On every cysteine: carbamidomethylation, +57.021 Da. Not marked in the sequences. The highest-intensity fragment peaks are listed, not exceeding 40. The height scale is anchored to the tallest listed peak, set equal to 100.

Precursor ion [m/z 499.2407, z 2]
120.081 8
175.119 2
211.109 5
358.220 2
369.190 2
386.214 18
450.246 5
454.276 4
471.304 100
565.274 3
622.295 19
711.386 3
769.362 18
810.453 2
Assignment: (ac)-SVFGDFQR 99%
Mods: acetylation on the N-terminus
Calculated monoisotopic mass: 996.4665 Da
Precursor error: +0.4 ppm
Explained intensity: 32%
Bonds covered: 5 of 7
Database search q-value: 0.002
Observed mass: 996.467 Da
Assignments:
- y1, 175.119
- y3, 450.246
- y4, 565.274
- y5, 622.295
- y6, 769.362
- b2-H2O, 211.109
- Imm-F, 120.081

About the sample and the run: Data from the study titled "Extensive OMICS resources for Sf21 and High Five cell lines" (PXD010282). The study covers Spodoptera frugiperda and Trichoplusia ni. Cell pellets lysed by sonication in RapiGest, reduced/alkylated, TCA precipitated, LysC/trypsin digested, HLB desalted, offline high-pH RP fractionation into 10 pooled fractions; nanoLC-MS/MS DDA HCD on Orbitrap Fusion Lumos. Experimental condition: strain: High Five; material: cells; extract: tryptic peptides, high pH reversed-phase prefractionated; method: MaxQuant Andromeda peak list, HCD FTMS. The proteins underwent trypsin digestion. Multiply charged fragments may be listed at their singly charged m/z, since the data were charge-deconvoluted.